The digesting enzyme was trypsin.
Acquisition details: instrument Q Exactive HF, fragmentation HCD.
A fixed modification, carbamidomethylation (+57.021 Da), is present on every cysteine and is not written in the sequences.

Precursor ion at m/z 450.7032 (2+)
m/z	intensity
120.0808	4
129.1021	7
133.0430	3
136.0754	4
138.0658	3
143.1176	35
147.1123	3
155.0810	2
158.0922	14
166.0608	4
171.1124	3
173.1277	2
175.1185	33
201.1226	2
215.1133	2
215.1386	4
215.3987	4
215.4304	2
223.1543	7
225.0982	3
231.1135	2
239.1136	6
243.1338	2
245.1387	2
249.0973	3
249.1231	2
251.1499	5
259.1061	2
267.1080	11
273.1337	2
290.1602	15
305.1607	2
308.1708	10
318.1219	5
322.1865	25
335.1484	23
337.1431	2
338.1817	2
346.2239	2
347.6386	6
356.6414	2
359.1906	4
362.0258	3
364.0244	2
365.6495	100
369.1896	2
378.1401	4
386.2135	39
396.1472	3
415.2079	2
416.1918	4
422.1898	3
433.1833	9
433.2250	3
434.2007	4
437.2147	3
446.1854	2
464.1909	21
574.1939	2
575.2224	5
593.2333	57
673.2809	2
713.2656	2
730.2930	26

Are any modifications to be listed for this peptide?
No.

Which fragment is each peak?
  175.1185 y1 +R
  335.1484 y2 +C
  464.1909 y3 +E
  593.2333 y4 +E
  730.2930 y5 +H
  365.6495 y5++
  422.1898 y6++ +I
  171.1124 b2 +GI
  308.1708 b3 +H
  437.2147 b4 +E
  158.0922 y1-NH3
  318.1219 y2-NH3
  446.1854 y3-H2O
  575.2224 y4-H2O
  713.2656 y5-NH3
  356.6414 y5-H2O++
  290.1602 b3-H2O
  143.1176 a2
  223.1543 internal-IH-CO
  239.1136 internal-HE-CO
  249.0973 internal-HE-H2O
  251.1499 internal-IH
  267.1080 internal-HE
  378.1401 internal-HEE-H2O
  396.1472 internal-HEE
  133.0430 imm(C(cam))

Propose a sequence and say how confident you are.
GIHEECR
Confidence in the match: secure, 99%

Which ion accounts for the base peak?
m/z 365.6495 corresponds to y5++, i.e. the last 5 residues (HEECR), charge 2+.

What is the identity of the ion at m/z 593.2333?
It is y4 at m/z 593.2333: the last 4 residues (EECR), charge 1+.